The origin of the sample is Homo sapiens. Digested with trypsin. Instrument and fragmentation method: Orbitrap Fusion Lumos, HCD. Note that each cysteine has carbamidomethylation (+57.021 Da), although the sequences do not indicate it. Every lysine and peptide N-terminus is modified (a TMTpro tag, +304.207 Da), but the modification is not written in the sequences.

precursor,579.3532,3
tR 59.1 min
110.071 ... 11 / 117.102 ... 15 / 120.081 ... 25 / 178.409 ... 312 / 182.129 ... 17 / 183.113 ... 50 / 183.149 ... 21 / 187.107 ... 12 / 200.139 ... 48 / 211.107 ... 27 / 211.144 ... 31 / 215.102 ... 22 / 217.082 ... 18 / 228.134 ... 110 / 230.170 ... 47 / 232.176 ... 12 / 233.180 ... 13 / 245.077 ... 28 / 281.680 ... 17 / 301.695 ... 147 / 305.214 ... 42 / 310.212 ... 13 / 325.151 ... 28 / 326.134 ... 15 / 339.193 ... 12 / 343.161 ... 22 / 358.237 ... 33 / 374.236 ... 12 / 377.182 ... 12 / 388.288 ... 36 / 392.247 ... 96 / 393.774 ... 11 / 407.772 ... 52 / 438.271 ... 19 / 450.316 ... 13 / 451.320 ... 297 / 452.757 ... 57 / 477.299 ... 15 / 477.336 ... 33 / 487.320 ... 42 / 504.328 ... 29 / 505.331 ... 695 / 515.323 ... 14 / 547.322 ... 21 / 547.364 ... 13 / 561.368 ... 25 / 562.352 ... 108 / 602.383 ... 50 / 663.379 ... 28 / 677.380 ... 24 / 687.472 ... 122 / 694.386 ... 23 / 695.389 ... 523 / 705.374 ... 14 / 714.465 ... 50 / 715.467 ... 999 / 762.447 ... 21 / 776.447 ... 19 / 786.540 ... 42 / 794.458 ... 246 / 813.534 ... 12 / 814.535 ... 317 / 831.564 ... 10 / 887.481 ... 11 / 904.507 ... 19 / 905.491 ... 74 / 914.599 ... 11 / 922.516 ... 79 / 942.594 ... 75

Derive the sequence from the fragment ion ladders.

Precursor at m/z 579.3532 and 3+, hence neutral mass 1735.038 Da.

y-ion series, C-terminus onward, starting at 19.018 (water plus a proton):
y1 451.320: +432.302 = K(+304.21)
y3 695.389: +244.069 = possibly D + E, or M(+15.99) + P (order not shown)
y4 794.458: +99.069 = V
y5 922.516: +128.058 = Q
Interval from the last y ion to the full peptide (MH+): 813.53 = a stretch of undetermined residues

b series, N-terminal residue first, counted from a proton (1.007):
b1 392.247: +391.240 = S with the terminal +304.21
b2 505.331: +113.084 = L/I
b3 602.383: +97.052 = P
b4 715.467: +113.084 = L/I
b5 814.535: +99.068 = V
b6 942.594: +128.059 = Q

From these steps alone: SLPLVQV<244.069>K. Each L may be isoleucine.

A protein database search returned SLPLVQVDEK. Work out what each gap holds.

244.069: DE, 244.070 by calculation
Total: 1735.038 Da calculated, 1735.038 Da from the precursor.

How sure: 0.99
Labelled peaks: 183.149 = int. LP-CO, 187.107 = int. VD-CO, 200.139 = int. VQ-CO, 211.144 = int. LP, 215.102 = int. VD, 217.082 = int. DE-CO, 228.134 = int. VQ, 245.077 = int. DE, 281.680 = y2-H2O++, 305.214 = intact tag, 310.212 = int. PLV, 339.193 = y3-H2O++, 343.161 = int. QVD, 392.247 = b1+, 438.271 = int. PLVQ, 451.320 = y1+, 452.757 = y5-H2O++, 477.336 = a2+, 487.320 = b2-H2O+, 505.331 = b2+, 562.352 = y2-H2O+, 602.383 = b3+, 677.380 = y3-H2O+, 687.472 = a4+, 695.389 = y3+, 715.467 = b4+, 776.447 = y4-H2O+, 786.540 = a5+, 794.458 = y4+, 814.535 = b5+, 904.507 = y5-H2O+, 905.491 = y5-NH3+, 914.599 = a6+, 922.516 = y5+, 942.594 = b6+